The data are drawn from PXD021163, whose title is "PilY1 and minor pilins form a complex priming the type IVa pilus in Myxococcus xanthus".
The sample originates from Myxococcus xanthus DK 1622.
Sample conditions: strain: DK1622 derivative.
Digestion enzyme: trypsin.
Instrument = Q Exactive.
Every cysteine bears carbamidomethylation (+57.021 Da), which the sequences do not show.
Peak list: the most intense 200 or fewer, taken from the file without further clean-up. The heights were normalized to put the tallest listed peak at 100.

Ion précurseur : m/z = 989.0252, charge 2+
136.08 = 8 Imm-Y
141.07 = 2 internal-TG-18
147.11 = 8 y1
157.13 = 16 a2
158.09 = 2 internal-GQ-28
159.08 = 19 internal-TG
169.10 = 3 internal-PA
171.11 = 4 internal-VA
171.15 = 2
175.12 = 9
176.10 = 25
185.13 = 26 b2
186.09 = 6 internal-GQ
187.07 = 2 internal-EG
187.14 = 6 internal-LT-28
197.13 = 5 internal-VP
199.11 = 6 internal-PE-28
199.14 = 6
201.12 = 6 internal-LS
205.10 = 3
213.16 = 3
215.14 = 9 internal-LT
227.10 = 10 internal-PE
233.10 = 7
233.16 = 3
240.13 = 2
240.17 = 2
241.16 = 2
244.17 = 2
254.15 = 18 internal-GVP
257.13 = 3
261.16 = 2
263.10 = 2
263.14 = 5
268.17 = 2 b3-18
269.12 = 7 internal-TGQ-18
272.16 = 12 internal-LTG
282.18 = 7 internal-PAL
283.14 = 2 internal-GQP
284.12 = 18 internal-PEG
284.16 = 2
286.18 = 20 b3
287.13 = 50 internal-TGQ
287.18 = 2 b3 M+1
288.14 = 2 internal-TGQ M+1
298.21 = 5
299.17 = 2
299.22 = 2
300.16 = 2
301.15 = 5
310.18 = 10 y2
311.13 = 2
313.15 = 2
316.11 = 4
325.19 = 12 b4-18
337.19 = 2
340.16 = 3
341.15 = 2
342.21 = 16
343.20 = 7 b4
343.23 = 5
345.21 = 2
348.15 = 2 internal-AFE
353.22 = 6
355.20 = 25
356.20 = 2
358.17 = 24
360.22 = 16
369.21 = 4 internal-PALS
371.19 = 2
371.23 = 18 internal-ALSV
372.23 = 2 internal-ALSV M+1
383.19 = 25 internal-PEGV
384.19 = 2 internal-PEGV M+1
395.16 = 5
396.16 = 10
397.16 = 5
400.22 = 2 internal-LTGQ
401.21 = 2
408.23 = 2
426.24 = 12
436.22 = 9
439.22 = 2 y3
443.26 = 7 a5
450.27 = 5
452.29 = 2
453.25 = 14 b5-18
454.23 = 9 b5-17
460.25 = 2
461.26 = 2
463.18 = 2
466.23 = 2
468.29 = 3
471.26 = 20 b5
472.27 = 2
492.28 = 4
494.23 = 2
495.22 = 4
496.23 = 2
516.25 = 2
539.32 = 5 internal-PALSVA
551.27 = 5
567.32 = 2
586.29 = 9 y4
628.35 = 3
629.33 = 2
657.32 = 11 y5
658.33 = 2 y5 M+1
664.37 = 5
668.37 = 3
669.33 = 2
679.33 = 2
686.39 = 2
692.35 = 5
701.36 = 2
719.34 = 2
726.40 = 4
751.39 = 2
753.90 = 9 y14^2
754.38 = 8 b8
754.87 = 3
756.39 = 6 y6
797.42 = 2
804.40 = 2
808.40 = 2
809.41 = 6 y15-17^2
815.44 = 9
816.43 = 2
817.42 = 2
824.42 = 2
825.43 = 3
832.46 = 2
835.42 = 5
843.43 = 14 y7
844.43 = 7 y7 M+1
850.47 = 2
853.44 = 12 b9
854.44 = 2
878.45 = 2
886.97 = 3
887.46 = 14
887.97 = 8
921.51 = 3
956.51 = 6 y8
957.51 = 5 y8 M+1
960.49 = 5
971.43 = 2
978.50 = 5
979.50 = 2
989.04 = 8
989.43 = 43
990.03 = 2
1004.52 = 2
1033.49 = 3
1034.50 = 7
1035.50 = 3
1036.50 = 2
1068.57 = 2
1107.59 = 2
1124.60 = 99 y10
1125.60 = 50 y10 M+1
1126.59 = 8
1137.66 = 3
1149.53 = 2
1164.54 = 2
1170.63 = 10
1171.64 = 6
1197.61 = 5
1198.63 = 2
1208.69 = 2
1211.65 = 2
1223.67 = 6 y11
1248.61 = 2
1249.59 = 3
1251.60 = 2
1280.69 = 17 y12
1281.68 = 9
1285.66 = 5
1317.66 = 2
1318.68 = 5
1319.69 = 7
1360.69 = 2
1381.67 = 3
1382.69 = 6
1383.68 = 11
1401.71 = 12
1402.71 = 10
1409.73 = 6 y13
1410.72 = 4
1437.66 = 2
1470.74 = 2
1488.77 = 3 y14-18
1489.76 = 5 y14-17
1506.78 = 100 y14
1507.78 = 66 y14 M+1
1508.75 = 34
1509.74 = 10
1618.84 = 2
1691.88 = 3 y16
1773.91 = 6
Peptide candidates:
* ALTGQPEGVPALSVAFEYK - 99%
PTMs: none
Theoretical neutral mass: 1976.0255 Da
Error: +5.2 ppm
Intensity explained: 57%
Backbone bonds with an ion: 16 of 18
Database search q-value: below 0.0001
Measured neutral mass: 1976.036 Da
Order taken from the database: A1-L2, P10-A11